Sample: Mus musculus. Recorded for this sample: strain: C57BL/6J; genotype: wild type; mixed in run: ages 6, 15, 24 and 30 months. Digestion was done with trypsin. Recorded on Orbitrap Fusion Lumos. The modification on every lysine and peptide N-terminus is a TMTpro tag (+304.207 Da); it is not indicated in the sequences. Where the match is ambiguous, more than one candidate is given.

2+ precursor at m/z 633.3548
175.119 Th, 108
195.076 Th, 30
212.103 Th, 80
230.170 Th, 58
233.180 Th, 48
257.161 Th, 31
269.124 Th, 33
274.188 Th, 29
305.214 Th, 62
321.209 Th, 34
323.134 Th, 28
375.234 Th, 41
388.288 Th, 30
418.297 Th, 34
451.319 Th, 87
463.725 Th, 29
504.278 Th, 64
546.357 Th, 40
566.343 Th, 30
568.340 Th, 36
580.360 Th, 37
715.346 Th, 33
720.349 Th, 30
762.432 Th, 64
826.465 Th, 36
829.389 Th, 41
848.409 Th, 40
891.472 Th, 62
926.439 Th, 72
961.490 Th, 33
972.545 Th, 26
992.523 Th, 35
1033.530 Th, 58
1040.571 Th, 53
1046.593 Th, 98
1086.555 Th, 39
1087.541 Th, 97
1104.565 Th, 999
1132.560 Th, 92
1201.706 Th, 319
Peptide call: LQSEETVR
Probability: 99%
Runners-up: none
Mods: only the fixed ones; Share of listed intensity explained: 20%; Cleavages seen: 6 of 7; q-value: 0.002; Organism: Mus musculus; Measured neutral mass: 1264.695 Da; Peptide ends: one end was not made by the enzyme; Order not fixed by the main ion series: S3-E4
Labelled peaks: 175.119 (y1) | 257.161 (y2-17) | 274.188 (y2) | 305.214 (intact tag) | 375.234 (y3) | 418.297 (b1) | 504.278 (y4) | 546.357 (b2) | 720.349 (y6) | 762.432 (b4) | 848.409 (y7) | 891.472 (b5) | 992.523 (b6)